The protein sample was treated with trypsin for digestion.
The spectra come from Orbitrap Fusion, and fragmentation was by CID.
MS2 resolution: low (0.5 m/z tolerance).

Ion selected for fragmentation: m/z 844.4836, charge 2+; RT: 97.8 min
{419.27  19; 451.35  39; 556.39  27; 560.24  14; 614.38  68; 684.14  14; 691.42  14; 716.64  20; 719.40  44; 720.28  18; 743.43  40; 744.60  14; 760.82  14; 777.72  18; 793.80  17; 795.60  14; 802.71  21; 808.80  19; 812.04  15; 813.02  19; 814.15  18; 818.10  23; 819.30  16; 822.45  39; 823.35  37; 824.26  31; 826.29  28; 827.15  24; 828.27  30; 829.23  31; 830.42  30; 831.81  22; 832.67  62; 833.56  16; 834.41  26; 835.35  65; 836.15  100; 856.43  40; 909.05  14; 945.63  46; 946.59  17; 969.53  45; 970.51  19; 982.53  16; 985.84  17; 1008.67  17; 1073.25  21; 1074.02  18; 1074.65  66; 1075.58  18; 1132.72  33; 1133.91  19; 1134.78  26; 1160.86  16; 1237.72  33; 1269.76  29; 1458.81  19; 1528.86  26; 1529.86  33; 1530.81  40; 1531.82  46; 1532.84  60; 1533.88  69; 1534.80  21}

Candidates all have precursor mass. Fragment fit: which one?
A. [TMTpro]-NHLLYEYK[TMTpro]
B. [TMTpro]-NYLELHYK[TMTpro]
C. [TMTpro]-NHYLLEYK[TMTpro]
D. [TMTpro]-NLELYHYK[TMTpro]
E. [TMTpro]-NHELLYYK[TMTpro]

Answer: C
Matched b and y ions stand at 10 for A, 7 for B, 14 for C, 6 for D and 9 for E.

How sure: 99%
Interpreted peaks:
b1: 419.27
y1: 451.35
b2: 556.39
y2: 614.38
a3: 691.42
b3: 719.40
b3 isotope: 720.28
y3: 743.43
y3 isotope: 744.60
precursor-H2O++: 835.35
y4: 856.43
b5: 945.63
b5 isotope: 946.59
y5: 969.53
y5 isotope: 970.51
b6: 1074.65
b6 isotope: 1075.58
y6: 1132.72
y6 isotope: 1133.91
b7: 1237.72
y7: 1269.76